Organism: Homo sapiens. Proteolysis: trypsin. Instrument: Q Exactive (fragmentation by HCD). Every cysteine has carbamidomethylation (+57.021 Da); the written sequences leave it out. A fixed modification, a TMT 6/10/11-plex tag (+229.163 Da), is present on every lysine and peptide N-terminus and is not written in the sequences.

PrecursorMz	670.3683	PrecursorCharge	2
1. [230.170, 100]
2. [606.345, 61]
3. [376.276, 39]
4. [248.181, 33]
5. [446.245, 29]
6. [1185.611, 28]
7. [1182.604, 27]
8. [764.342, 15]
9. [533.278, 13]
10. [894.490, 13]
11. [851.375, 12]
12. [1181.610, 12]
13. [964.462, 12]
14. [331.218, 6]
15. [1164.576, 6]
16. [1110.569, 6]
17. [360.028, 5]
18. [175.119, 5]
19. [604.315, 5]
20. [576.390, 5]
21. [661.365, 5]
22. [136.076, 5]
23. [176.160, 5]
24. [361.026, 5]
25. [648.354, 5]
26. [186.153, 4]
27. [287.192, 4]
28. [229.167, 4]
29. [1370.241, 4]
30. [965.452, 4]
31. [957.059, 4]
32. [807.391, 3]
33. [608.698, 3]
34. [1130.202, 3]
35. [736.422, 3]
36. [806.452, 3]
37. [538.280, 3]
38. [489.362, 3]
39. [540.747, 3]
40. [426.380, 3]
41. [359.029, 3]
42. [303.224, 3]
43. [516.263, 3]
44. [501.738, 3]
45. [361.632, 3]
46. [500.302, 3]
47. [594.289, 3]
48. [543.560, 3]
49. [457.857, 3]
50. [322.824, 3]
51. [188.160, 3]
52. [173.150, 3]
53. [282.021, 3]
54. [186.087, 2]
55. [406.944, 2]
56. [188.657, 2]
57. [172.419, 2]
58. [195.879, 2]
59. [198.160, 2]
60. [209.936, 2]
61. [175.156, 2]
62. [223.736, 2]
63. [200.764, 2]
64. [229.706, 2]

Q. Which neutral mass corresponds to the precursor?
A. It comes to 1338.722 Da, via (m/z − 1.00728) × 2.

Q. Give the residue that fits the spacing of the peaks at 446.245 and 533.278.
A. The residue matching the gap of 87.033 is serine (S), residue mass 87.032.

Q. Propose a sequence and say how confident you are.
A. TDSACSLK, probability 99%

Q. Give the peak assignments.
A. cleaved tag 230.170, a(1) 303.224, b(1) 331.218, y(1) 376.276, b(2) 446.245, y(2) 489.362, b(3) 533.278, y(3) 576.390, b(4) 604.315, precursor-H2O(2+) 661.365, y(4) 736.422, b(5) 764.342, b(6) 851.375, y(6) 894.490, b(7) 964.462